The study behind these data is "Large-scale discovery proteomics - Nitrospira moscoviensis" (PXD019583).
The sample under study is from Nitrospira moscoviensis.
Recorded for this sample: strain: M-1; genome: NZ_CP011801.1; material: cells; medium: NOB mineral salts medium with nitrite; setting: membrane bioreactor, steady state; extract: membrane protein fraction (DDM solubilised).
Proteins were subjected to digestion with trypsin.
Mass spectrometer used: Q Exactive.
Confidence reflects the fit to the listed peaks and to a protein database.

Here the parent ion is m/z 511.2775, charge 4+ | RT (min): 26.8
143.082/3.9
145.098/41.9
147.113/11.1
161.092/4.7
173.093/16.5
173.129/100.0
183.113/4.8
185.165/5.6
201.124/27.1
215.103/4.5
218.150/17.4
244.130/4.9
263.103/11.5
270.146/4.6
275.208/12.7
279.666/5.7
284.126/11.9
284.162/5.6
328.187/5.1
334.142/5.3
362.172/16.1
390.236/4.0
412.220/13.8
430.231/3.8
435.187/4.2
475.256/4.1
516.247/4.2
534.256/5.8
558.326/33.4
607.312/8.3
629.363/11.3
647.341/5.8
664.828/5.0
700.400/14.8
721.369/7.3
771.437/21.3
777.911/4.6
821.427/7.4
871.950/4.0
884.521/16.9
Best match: SLVTSLLDHERIETTEAK
Confidence in the match: very high, 99%
Modifications: none
Molecular formula: C87H148N24O32
Error: +5.7 ppm
Matched intensity: 40%
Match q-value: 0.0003
Species: Nitrospira moscoviensis
Observed mass: 2041.081 Da
Order taken from the database: S1-L2, H9-E16
Interpreted peaks:
147.113  y(1)+
173.129  a(2)+
183.113  b(2)-H2O+
201.124  b(2)+
218.150  y(2)+
430.231  y(4)-H2O+
607.312  y(10)++
664.828  y(11)++
721.369  y(12)++
777.911  y(13)++
821.427  y(14)++
871.950  y(15)++
Likely also present: TAFDVILAAAPADKK/3 at m/z 510.96, with b(2)+ 173.093, y(2)+ 275.208, y(3)+ 390.236, b(4)+ 435.187, b(5)+ 534.256, y(5)+ 558.326, y(6)+ 629.363, b(6)+ 647.341, y(7)+ 700.400, y(8)+ 771.437, y(9)+ 884.521